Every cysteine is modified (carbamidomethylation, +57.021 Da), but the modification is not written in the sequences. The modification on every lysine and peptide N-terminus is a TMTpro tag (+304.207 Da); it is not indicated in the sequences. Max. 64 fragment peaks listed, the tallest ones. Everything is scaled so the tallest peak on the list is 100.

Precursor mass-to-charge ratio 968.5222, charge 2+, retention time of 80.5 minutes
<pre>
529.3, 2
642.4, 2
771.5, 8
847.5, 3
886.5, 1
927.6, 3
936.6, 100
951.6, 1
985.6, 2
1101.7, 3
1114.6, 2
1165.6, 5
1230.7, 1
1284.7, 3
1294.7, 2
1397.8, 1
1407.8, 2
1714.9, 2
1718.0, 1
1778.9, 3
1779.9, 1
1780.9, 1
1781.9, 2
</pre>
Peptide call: SM(ox)LGLEVDEIGPSLR
ID confidence: almost certain
Elemental formula: C77[13C]7H143N19[15N]2O28S
Calculated monoisotopic mass: 1935.0308 Da
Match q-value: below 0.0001
Protein's organism: Streptomyces formicae
Observed mass: 1935.030 Da
Residues the ladder does not order: S1-L3, G4-L5, V7-D8, G11-R15
Interpreted peaks:
529.3  y5
642.4  y6
771.5  y7
951.6  b6
985.6  y9
1114.6  y10
1165.6  b8
1284.7  y12
1294.7  b9
1407.8  b10

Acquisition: The sample derives from Streptomyces formicae. The sample: material: whole-cell biomass; medium: SFM agar; time: 5 days growth. Proteins were digested with trypsin. Mass spectrometer Orbitrap Eclipse, fragmentation CID. Fragment masses are of low resolution, good to about 0.5 m/z.